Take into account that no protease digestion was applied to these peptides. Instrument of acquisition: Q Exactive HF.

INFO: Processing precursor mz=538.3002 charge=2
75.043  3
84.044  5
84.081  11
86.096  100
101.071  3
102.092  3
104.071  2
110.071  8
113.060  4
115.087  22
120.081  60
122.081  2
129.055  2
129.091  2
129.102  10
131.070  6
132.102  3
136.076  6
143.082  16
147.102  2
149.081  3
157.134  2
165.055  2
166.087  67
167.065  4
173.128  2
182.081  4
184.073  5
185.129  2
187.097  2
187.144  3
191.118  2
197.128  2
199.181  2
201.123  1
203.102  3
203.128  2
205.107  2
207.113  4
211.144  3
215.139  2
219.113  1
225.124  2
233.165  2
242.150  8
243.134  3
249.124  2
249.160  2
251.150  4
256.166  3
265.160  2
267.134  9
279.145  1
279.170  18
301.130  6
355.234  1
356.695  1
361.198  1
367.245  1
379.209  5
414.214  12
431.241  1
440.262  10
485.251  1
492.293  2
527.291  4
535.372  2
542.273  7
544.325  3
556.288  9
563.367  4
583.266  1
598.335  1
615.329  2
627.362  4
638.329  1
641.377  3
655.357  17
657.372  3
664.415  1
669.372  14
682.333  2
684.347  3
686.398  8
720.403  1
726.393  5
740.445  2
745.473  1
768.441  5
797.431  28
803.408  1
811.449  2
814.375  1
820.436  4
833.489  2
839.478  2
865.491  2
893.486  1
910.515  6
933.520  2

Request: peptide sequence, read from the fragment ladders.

From precursor m/z 538.3002 and charge 2+, the neutral mass comes to 1074.586 Da.

y ladder as read from the C-terminus, with water plus a proton (19.018) as the base:
y1 166.087: +147.069 = F
y2 279.170: +113.083 = L/I
y 657.372: +378.202 = an open gap
y 820.436: +163.064 = Y
y 933.520: +113.084 = L/I
From the last y ion up to MH+: 142.07 = perhaps A + A

b series | from N-terminus | start H+ (1.007):
b2 143.082: +142.075 = perhaps A + A
b3 256.166: +113.084 = L/I
b5 556.288: +300.122 = a gap that could be H + Y, or N + W
b6 669.372: +113.084 = L/I
b7 797.431: +128.059 = Q
b8 910.515: +113.084 = L/I
MH+ - H2O - last b ion: 147.07 = F

The complement of y 657.372 lies 137.06 from b 556.288: H

Combined: [142.075 Da]LYHLQLF. These steps give only the mass of each gap. L = Leu or Ile.

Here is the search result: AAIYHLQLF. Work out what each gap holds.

142.075 = AA (calculated 142.074)
Its calculated mass is 1074.586 Da, and the precursor gives 1074.586.

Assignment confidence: firm
Ions assigned: 166.09 y1; 279.17 y2; 657.37 y5; 820.44 y6; 933.52 y7; 143.08 b2; 256.17 b3; 556.29 b5; 669.37 b6; 797.43 b7; 910.52 b8; 803.41 y6-17; 893.49 b8-17; 115.09 a2; 641.38 a6; 157.13 internal AI-28; 185.13 internal AI; 242.15 internal LQ; 251.15 internal HL; 301.13 internal YH; 355.23 internal LQL; 379.21 internal HLQ; 414.21 internal IYH; 485.25 internal AIYH; 492.29 internal HLQL; 542.27 internal YHLQ; 84.04 imm(Q-17); 86.10 imm(L/I); 101.07 imm(Q); 110.07 imm(H); 120.08 imm(F); 136.08 imm(Y)